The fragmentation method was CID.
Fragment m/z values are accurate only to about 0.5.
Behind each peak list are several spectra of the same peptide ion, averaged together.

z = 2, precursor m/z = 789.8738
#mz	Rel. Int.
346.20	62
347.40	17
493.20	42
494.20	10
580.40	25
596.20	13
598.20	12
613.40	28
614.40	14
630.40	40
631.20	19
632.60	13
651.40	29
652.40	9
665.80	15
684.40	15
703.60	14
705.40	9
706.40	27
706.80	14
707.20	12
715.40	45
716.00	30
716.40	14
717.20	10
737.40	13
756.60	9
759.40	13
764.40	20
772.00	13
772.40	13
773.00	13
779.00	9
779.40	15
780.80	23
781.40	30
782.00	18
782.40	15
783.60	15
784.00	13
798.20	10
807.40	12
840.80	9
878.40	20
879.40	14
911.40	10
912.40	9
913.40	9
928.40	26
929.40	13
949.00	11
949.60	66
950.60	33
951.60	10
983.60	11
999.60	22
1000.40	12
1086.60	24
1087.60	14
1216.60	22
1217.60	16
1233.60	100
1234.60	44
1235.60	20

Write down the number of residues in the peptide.
Peptide length = 15 residues.

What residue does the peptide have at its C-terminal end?
M (methionine).

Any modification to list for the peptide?
Yes, the peptide is modified: carbamidomethylation on C4.

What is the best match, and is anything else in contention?
NNAC(cam)GIANLASFPVM
Reliability: 99%

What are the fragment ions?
{"346.20": "y3", "493.20": "y4", "580.40": "y5", "651.40": "y6", "764.40": "y7", "878.40": "y8", "949.60": "y9", "630.40": "b6", "928.40": "b9", "999.60": "b10", "1086.60": "b11", "1233.60": "b12", "613.40": "b6-17", "684.40": "b7-17", "911.40": "b9-17", "1216.60": "b12-17", "780.80": "precursor-18^2+", "494.20": "y4 isotope", "614.40": "b6-17 isotope", "652.40": "y6 isotope", "879.40": "y8 isotope", "929.40": "b9 isotope", "950.60": "y9 isotope", "1000.40": "b10 isotope", "1087.60": "b11 isotope", "1217.60": "b12-17 isotope", "1234.60": "b12 isotope"}

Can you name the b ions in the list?
b6, b9, b10, b11 and b12.